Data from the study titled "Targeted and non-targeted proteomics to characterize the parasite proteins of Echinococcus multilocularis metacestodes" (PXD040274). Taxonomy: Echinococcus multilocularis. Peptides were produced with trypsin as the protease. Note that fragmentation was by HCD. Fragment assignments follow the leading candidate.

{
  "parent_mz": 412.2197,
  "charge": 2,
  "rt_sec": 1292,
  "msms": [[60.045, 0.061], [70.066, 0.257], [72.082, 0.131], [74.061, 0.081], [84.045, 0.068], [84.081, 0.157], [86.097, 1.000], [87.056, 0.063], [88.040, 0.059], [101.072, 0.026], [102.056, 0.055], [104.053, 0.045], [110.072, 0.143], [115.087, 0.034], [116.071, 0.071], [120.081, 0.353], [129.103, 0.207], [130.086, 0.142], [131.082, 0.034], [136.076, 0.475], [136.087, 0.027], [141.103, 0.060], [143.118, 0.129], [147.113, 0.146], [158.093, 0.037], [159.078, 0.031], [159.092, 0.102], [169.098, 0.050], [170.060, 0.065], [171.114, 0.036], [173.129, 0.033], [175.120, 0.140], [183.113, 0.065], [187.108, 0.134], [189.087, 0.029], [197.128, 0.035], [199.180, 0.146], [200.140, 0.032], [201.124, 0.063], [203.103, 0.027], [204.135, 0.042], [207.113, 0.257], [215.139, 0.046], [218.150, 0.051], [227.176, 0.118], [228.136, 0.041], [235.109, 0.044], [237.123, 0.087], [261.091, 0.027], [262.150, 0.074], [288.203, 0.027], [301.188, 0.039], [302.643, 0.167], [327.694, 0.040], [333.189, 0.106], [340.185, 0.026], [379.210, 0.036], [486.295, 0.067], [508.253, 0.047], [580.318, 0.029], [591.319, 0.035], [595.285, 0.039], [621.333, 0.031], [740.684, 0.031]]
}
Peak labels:
86.097,imm(L/I)
120.081,imm(F)
175.120,y1
74.061,a1
84.045,imm(E-H2O)
102.056,imm(E)
508.253,y4
158.093,y1-NH3
379.210,y3
621.333,y5
203.103,b2
ID: TTLEGFR
Assignment confidence: more likely than not
Precursor neutral mass: 822.425 Da